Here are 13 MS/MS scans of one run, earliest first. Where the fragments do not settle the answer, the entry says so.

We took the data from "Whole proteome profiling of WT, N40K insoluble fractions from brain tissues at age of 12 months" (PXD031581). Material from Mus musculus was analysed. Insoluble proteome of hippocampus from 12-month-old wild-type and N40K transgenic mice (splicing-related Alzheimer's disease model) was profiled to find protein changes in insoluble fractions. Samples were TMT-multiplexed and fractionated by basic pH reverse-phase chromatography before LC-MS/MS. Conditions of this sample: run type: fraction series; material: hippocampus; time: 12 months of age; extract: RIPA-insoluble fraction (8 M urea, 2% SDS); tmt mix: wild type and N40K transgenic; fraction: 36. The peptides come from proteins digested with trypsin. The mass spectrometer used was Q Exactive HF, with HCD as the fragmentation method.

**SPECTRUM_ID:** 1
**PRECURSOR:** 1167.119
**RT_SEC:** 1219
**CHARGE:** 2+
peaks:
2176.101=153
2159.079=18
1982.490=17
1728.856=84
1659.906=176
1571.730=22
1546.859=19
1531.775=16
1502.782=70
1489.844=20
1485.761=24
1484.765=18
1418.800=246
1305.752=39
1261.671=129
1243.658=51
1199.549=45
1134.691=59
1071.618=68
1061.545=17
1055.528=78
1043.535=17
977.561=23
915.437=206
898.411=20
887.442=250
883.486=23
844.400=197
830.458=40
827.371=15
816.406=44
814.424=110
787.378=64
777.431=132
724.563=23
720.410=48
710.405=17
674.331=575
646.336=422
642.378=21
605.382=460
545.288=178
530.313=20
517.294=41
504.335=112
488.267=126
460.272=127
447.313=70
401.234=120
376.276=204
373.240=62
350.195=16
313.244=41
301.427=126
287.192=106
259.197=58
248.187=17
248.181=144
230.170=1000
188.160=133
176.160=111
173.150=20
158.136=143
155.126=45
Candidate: [+229.1629]-GNSGEP[+15.9949]GAP[+15.9949]GNK[+229.1629]GDTGAK[+229.1629] (0.90)
Calculated mass: 2332.2228 Da | Protein's organism: Mus musculus
Peak identities:
  230.170 intact tag
  259.197 a1
  287.192 b1
  373.240 a2
  376.276 y1
  401.234 b2
  447.313 y2
  460.272 a3
  488.267 b3
  504.335 y3
  517.294 a4
  530.313 internal K[+229.1629]GD
  545.288 b4
  605.382 y4
  642.378 internal P[+15.9949]GNK[+229.1629]
  646.336 a5
  674.331 b5
  720.410 y5
  777.431 y6
  787.378 b6
  814.424 internal P[+15.9949]GNK[+229.1629]GD
  816.406 a7
  827.371 b7-NH3
  830.458 y13(2+)
  844.400 b7
  887.442 a8
  898.411 b8-NH3
  915.437 b8
  1134.691 y7
  1199.549 b11
  1305.752 y9
  1418.800 y10
  1489.844 y11
  1546.859 y12
  1659.906 y13
  1728.856 b14

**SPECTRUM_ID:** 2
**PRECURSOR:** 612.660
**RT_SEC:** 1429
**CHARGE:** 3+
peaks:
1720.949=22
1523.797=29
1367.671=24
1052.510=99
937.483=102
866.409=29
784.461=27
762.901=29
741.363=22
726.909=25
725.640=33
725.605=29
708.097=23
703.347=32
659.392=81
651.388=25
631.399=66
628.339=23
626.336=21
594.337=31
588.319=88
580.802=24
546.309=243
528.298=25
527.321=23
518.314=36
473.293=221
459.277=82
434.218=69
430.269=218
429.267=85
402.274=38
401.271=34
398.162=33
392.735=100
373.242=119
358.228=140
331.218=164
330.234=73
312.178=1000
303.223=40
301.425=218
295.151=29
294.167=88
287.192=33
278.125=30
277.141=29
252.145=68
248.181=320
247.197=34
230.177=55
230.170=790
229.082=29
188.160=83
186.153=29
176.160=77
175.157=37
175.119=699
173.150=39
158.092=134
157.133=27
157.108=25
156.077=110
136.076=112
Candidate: [+229.1629]-TQSIYDDK[+229.1629]N[+0.9840]HR (0.90)
Calculated mass: 1834.9579 Da
Peak identities:
  136.076 Y immonium
  157.108 y1-H2O
  158.092 y1-NH3
  175.119 y1
  230.170 intact tag
  294.167 y2-H2O
  295.151 y2-NH3
  303.223 a1
  312.178 y2
  331.218 b1
  392.735 y4(2+)
  459.277 b2
  473.293 internal DK[+229.1629]
  518.314 a3
  528.298 b3-H2O
  546.309 b3
  588.319 internal DDK[+229.1629]
  631.399 a4
  659.392 b4
  703.347 internal DDK[+229.1629]N[+0.9840]
  762.901 b9(2+)
  784.461 y4
  937.483 b6
  1052.510 b7

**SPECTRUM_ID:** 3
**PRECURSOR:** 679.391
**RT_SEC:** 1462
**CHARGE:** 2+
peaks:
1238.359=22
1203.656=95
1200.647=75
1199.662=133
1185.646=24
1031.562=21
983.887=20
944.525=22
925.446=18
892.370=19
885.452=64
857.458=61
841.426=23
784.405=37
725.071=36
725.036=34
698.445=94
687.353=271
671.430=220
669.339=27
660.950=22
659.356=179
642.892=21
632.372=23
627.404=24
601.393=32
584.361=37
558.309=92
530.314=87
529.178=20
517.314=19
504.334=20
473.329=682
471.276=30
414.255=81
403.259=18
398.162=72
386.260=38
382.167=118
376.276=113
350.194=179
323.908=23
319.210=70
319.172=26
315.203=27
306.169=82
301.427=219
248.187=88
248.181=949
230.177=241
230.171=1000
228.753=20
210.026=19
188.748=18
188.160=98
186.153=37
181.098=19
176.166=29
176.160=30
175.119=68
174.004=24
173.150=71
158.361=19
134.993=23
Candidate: [+229.1629]-PSGSEPTPK[+229.1629] (0.99)
Calculated mass: 1356.7655 Da | Protein's organism: Mus musculus
Peak identities:
  230.171 intact tag
  376.276 y1
  386.260 a2
  414.255 b2
  471.276 b3
  473.329 y2
  530.314 a4
  558.309 b4
  659.356 a5
  669.339 b5-H2O
  671.430 y4
  687.353 b5
  784.405 b6
  857.458 a7
  885.452 b7
  944.525 y7
  1031.562 y8

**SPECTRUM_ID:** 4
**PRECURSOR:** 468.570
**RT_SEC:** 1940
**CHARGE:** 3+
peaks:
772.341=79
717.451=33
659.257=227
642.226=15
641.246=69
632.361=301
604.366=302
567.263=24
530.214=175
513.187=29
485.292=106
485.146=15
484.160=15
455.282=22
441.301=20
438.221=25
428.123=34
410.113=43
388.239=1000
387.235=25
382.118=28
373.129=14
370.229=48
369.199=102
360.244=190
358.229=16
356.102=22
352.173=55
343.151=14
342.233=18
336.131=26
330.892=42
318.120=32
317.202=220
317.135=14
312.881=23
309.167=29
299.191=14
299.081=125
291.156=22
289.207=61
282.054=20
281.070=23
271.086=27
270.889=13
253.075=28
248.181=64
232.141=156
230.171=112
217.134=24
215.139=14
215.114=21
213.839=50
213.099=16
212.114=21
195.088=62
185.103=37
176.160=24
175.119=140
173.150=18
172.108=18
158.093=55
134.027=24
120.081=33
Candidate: no confident match

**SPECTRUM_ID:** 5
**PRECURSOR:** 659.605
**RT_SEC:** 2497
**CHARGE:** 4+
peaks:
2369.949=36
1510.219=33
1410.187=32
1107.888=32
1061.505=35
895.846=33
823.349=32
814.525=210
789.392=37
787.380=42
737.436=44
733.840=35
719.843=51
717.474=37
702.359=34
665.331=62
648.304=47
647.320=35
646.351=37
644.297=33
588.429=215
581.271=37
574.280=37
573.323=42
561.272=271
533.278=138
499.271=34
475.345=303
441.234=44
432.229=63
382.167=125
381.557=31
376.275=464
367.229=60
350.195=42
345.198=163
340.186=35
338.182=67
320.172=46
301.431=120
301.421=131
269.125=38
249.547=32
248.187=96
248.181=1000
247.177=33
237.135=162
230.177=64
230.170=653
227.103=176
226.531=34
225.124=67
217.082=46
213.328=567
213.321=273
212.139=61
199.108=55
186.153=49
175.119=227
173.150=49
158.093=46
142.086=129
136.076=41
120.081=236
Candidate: [+229.1629]-DSESRNENASFPRTPELVK[+229.1629] with an M+1 precursor (0.99)
Calculated mass: 2633.3815 Da | Protein's organism: Mus musculus
Peak identities:
  120.081 F immonium
  230.170 intact tag
  340.186 internal PEL
  345.198 b1
  376.275 y1
  432.229 b2
  441.234 internal TPEL
  475.345 y2
  533.278 a3
  561.272 b3
  581.271 b8(2+)
  588.429 y3
  648.304 b4
  717.474 y4
  733.840 b11(2+)
  737.436 y11(2+)
  787.380 b5-NH3
  814.525 y5

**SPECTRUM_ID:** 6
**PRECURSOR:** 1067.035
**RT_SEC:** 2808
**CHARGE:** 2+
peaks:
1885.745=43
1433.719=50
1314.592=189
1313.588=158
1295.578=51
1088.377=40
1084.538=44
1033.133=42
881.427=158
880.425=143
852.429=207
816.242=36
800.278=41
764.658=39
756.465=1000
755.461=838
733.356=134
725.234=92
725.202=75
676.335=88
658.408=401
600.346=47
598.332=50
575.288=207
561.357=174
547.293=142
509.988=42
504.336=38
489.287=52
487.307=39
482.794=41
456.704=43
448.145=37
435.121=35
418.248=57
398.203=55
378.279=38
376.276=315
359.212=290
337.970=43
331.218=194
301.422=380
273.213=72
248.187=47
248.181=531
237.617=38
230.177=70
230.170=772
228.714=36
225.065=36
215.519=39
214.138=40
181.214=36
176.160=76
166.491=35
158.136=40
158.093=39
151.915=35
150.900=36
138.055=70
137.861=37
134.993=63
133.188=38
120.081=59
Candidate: [+229.1629]-ESETGFM[+15.9949]FSDPPGQK[+229.1629] with an M+2 precursor (0.99)
Calculated mass: 2130.0345 Da | Protein's organism: Mus musculus
Peak identities:
  120.081 F immonium
  230.170 intact tag
  331.218 a1
  359.212 b1
  376.276 y1
  418.248 a2
  487.307 y2-NH3
  504.336 y2
  547.293 a3
  561.357 y3
  575.288 b3
  658.408 y4
  676.335 b4
  733.356 b5
  755.461 y5
  756.465 y5 isotope
  852.429 a6
  880.425 b6
  881.427 b6 isotope

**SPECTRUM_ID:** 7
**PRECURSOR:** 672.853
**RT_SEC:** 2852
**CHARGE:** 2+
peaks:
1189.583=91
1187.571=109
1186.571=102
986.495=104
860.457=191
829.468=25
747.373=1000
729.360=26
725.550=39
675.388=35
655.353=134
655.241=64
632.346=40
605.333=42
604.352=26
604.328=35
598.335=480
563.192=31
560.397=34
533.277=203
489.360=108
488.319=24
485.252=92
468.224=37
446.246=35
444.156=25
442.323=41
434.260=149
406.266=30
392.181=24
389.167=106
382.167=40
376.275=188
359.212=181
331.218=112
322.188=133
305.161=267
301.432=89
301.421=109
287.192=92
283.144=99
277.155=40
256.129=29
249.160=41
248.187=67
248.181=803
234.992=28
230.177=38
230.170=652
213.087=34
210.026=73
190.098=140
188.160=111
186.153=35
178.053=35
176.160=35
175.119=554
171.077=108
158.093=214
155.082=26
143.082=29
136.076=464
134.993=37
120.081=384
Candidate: [+229.1629]-Q[+0.9840]SSVDIYFR (0.99)
Calculated mass: 1343.6924 Da | Protein's organism: Mus musculus
Peak identities:
  120.081 F immonium
  136.076 Y immonium
  158.093 y1-NH3
  175.119 y1
  230.170 intact tag
  249.160 internal IY-CO
  277.155 internal IY
  305.161 y2-NH3
  322.188 y2
  331.218 a1
  359.212 b1
  389.167 internal SSVD
  392.181 internal DIY
  446.246 b2
  468.224 y3-NH3
  485.252 y3
  533.277 b3
  598.335 y4
  604.352 a4
  632.346 b4
  729.360 b5-H2O
  747.373 b5
  860.457 b6
  986.495 y8

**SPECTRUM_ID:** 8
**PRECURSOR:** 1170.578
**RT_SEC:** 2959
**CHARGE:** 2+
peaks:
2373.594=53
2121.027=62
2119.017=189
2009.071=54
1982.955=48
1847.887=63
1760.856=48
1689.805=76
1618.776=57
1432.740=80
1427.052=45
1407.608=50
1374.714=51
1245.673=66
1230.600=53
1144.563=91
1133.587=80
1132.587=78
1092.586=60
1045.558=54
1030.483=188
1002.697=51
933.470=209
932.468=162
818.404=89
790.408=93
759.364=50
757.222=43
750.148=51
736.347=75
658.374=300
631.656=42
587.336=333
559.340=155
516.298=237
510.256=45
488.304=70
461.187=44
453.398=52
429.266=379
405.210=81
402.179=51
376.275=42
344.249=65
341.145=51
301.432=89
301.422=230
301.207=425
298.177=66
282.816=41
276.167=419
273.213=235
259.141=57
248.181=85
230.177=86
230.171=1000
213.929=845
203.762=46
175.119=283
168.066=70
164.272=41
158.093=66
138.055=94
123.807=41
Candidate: [+229.1629]-AQSAAC[+57.0215]M[+15.9949]EISLPVTTEETR with an M+1 precursor (0.99)
Calculated mass: 2338.1348 Da | Protein's organism: Mus musculus
Peak identities:
  158.093 y1-NH3
  175.119 y1
  230.171 intact tag
  259.141 y2-NH3
  273.213 a1
  276.167 y2
  298.177 internal SLP
  301.207 b1
  405.210 y3
  429.266 b2
  461.187 internal TTEE
  488.304 a3
  516.298 b3
  559.340 a4
  587.336 b4
  658.374 b5
  736.347 y6
  790.408 a6
  818.404 b6
  932.468 y8
  933.470 y8 isotope
  1030.483 b8-CH4SO
  1045.558 y9
  1132.587 y10
  1133.587 y10 isotope
  1230.600 b10-CH4SO
  1245.673 y11
  1374.714 y12

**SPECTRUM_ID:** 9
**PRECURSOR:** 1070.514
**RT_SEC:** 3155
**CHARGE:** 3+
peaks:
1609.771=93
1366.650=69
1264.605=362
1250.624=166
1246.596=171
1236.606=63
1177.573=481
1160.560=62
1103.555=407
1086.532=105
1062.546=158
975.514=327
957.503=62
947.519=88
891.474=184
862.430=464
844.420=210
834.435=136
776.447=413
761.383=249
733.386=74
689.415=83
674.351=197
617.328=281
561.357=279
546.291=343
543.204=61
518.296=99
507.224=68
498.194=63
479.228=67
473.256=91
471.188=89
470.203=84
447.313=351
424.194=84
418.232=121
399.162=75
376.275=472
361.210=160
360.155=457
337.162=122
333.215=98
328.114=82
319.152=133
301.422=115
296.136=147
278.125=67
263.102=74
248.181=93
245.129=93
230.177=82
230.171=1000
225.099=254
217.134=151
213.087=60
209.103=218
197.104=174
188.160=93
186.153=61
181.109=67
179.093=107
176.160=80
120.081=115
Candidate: [+229.1629]-MGQAGSTISN[+0.9840]SHAQPFDFPDDSQNAK[+229.1629] (0.98)
Calculated mass: 3208.5137 Da | Protein's organism: Mus musculus
Peak identities:
  120.081 F immonium
  181.109 internal HA-CO
  197.104 internal SH-CO
  209.103 internal HA
  213.087 internal PD
  217.134 internal PF-CO
  225.099 internal SH
  230.171 intact tag
  245.129 internal PF
  263.102 internal FD
  278.125 internal SHA-H2O
  296.136 internal SHA
  328.114 internal PDD
  333.215 a1
  337.162 internal HAQ
  360.155 internal PFD
  361.210 b1
  376.275 y1
  418.232 b2
  424.194 internal SHAQ
  447.313 y2
  507.224 internal PFDF
  518.296 a3
  543.204 internal PDDSQ
  546.291 b3
  561.357 y3
  617.328 b4
  674.351 b5
  689.415 y4
  733.386 a6
  761.383 b6
  776.447 y5
  834.435 a7
  844.420 b7-H2O
  862.430 b7
  891.474 y6
  947.519 a8
  957.503 b8-H2O
  975.514 b8
  1062.546 b9
  1086.532 y8-NH3
  1103.555 y8
  1177.573 b10
  1236.606 a11
  1246.596 b11-H2O
  1250.624 y9
  1264.605 b11
  1609.771 y12

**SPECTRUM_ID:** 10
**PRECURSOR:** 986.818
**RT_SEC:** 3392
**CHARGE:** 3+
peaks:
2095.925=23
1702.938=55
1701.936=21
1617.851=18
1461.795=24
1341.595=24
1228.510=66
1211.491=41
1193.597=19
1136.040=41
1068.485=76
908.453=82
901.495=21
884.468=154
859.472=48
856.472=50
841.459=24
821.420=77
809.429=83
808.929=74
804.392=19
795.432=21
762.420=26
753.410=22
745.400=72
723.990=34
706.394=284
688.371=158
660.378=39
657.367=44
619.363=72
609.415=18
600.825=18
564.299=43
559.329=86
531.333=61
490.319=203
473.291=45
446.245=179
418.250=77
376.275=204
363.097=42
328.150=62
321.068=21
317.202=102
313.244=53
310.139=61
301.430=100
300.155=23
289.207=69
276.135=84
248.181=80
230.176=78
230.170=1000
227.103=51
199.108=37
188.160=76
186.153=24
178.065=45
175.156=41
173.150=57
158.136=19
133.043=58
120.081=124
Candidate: [+229.1629]-SEIEGRPETIFQLC[+57.0215]C[+57.0215]SDSENK[+229.1629] with an M+1 precursor (0.85); or [+229.1629]-SEIEGRPETIFQ[+0.9840]LC[+57.0215]C[+57.0215]SDSENK[+229.1629] (0.05)
Either deamidation, or the instrument picked a heavier isotope.
Calculated mass: 2956.4312 Da | Protein's organism: Mus musculus
Peak identities for the leading candidate:
  120.081 F immonium
  133.043 C(cam) immonium
  199.108 internal PE-CO
  227.103 internal PE
  230.170 intact tag
  276.135 internal FQ
  289.207 a1
  300.155 internal IEG
  310.139 internal PET-H2O
  317.202 b1
  321.068 internal C[+57.0215]C[+57.0215]
  328.150 internal PET
  363.097 internal C[+57.0215]SD
  376.275 y1
  418.250 a2
  446.245 b2
  473.291 y2-NH3
  490.319 y2
  531.333 a3
  559.329 b3
  564.299 b8(2+)
  619.363 y3
  660.378 a4
  688.371 b4
  706.394 y4
  745.400 b5
  804.392 y5-NH3
  808.929 b12(2+)
  809.429 b12(2+) isotope
  821.420 y5
  856.472 b13-H2O(2+)
  884.468 b6-NH3
  901.495 b6
  908.453 y6
  1068.485 y7
  1211.491 y8-NH3
  1228.510 y8
  1341.595 y9

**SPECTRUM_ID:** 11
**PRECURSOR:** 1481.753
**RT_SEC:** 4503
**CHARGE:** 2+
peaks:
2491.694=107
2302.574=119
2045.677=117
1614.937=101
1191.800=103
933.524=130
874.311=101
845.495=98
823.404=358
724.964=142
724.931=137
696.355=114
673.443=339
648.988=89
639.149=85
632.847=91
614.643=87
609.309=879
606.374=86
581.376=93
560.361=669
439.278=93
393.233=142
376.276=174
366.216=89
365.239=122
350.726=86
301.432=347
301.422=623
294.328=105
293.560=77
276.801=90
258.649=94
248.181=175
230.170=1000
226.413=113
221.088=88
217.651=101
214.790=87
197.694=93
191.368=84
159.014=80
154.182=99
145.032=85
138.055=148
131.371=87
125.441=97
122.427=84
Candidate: [+229.1629]-YTDVDTGLGTDLSMTTQSGDLPSK[+229.1629] with an M+2 precursor (0.90)
Calculated mass: 2959.4738 Da | Protein's organism: Mus musculus
Peak identities:
  230.170 intact tag
  365.239 a1
  376.276 y1
  393.233 b1
  560.361 y3
  609.309 b3
  673.443 y4
  823.404 b5
  845.495 y6

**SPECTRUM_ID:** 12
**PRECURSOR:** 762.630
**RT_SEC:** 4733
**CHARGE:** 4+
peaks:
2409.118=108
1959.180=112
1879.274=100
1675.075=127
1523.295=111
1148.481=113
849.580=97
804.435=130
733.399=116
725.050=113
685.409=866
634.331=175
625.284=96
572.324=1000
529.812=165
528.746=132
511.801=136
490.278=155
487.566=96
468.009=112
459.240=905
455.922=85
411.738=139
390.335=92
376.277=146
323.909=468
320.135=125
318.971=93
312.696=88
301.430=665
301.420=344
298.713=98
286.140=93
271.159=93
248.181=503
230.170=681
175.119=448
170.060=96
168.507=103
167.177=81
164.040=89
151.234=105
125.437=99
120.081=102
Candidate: [+229.1629]-NDLIHAEEGEDRFVDLC[+57.0215]AVGSPFAR with an M+1 precursor (0.90)
Calculated mass: 3045.4817 Da | Protein's organism: Mus musculus
Peak identities:
  120.081 F immonium
  175.119 y1
  230.170 intact tag
  411.738 b5(2+)
  459.240 b2
  490.278 y4
  572.324 b3
  634.331 y6
  685.409 b4
  733.399 y7
  804.435 y8

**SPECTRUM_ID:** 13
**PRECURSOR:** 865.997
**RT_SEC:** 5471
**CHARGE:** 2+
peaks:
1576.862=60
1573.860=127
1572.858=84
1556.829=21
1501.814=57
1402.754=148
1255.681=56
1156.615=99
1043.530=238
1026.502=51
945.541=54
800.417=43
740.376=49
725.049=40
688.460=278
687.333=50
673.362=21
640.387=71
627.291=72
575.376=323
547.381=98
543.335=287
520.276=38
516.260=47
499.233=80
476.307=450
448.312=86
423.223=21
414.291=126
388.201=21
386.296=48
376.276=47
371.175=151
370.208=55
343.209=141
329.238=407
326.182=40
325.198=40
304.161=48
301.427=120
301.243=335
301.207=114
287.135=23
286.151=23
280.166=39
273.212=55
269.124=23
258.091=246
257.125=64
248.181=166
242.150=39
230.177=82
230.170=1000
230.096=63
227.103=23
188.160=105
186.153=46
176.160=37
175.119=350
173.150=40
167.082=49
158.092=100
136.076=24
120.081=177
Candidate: [+229.1629]-VFVLPC[+57.0215]IQQIQ[+0.9840]R (0.98)
Calculated mass: 1729.9752 Da
Peak identities:
  120.081 F immonium
  158.092 y1-NH3
  175.119 y1
  230.096 internal PC[+57.0215]-CO
  230.170 intact tag
  242.150 internal IQ
  257.125 internal QQ
  258.091 internal PC[+57.0215]
  286.151 y2-H2O
  287.135 y2-NH3
  301.243 a1
  304.161 y2
  329.238 b1
  370.208 internal IQQ
  371.175 internal LPC[+57.0215]
  448.312 a2
  476.307 b2
  499.233 internal PC[+57.0215]IQ
  547.381 a3
  575.376 b3
  627.291 internal PC[+57.0215]IQQ
  673.362 y5
  688.460 b4
  740.376 internal PC[+57.0215]IQQI
  945.541 b6
  1026.502 y8-NH3
  1043.530 y8
  1156.615 y9
  1255.681 y10
  1402.754 y11